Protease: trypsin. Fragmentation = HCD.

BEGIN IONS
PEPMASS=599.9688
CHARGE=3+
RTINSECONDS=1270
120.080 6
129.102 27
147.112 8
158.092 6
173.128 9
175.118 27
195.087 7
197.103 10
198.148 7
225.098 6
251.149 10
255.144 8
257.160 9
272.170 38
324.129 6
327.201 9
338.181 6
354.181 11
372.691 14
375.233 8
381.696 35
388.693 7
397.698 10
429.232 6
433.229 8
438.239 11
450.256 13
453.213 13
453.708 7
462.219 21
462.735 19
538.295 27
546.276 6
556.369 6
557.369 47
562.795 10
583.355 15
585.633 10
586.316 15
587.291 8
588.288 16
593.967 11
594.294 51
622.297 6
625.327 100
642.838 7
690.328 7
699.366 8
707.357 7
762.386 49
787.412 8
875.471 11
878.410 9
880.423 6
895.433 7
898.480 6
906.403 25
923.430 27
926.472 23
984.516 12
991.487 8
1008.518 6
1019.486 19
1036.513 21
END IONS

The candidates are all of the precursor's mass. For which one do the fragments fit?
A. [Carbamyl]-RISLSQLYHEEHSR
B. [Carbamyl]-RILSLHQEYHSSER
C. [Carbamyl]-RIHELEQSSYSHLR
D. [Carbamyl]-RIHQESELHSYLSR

The answer is D. Looking at matched b and y ions, we get 2 for A, 2 for B, 6 for C and 17 for D.

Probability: 0.99
Peak annotations: 175.118 y1, 375.233 y3, 538.295 y4, 625.327 y5, 762.386 y6, 381.696 y6^2+, 875.471 y7, 438.239 y7^2+, 546.276 y9^2+, 450.256 b3, 707.357 b5, 354.181 b5^2+, 397.698 b6^2+, 923.430 b7, 462.219 b7^2+, 1036.513 b8, 587.291 b9^2+, 158.092 y1-17, 372.691 y6-18^2+, 429.232 y7-18^2+, 433.229 b3-17, 690.328 b5-17, 388.693 b6-18^2+, 906.403 b7-17, 453.213 b7-18^2+, 453.708 b7-17^2+, 1019.486 b8-17, 622.297 b10-17^2+, 895.433 a7, 1008.518 a8, 593.967 p-18^3+, 594.294 p-17^3+, 197.103 HS-28 internal, 225.098 HS internal, 251.149 IH internal, 338.181 LHS internal